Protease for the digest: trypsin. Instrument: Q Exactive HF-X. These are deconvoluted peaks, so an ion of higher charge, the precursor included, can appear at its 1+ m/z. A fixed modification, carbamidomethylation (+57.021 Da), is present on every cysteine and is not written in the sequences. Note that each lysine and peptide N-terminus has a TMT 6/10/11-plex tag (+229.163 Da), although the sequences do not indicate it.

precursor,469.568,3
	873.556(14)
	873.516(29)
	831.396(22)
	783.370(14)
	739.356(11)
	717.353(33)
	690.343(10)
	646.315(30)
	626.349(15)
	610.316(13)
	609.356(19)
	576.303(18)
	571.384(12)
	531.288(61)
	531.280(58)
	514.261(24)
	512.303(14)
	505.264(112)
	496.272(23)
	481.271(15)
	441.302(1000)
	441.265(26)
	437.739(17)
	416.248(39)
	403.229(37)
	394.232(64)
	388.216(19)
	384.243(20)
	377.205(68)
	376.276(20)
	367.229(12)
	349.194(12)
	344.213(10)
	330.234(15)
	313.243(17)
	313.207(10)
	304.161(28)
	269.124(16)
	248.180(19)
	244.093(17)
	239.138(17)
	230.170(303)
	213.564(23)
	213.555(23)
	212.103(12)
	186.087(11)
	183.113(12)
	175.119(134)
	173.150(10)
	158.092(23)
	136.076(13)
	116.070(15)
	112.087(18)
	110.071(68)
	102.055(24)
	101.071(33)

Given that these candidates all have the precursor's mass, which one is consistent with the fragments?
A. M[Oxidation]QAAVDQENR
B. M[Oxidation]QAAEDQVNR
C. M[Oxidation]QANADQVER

C, M[Oxidation]QANADQVER. b and y ions matched in the spectrum: 5 for A, 5 for B and 11 for C.

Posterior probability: 99%
Ion assignments: 101.071 (Imm-Q), 102.055 (Imm-E), 112.087 (Imm-R-NH3), 158.092 (y1-NH3), 175.119 (y1), 230.170 (intact tag), 304.161 (y2), 377.205 (b1), 403.229 (y3), 441.265 (b2-CH4SO), 505.264 (b2), 512.303 (b3-CH4SO), 514.261 (y4-NH3), 531.288 (y4), 576.303 (b3), 626.349 (b4-CH4SO), 646.315 (y5), 690.343 (b4), 717.353 (y6), 831.396 (y7)